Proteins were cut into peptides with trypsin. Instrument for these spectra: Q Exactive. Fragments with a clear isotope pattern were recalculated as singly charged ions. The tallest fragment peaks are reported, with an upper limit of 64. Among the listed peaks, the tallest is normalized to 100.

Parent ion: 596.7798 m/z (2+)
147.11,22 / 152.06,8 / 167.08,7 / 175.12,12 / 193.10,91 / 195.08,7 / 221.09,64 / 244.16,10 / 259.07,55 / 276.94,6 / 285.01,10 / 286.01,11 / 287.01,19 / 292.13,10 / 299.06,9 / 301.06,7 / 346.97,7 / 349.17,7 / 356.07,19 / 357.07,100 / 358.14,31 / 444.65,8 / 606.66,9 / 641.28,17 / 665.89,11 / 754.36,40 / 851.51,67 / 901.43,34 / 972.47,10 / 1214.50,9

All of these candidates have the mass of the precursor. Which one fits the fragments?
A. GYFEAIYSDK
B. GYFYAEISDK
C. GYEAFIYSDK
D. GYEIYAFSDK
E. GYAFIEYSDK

E, GYAFIEYSDK. In terms of matched b and y ions, the counts are 4 for A, 4 for B, 4 for C, 4 for D and 8 for E.

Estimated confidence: near certain, 99%
Peak labels: 147.11 -> y1, 349.17 -> y3, 641.28 -> y5, 754.36 -> y6, 901.43 -> y7, 972.47 -> y8, 221.09 -> b2, 292.13 -> b3, 193.10 -> a2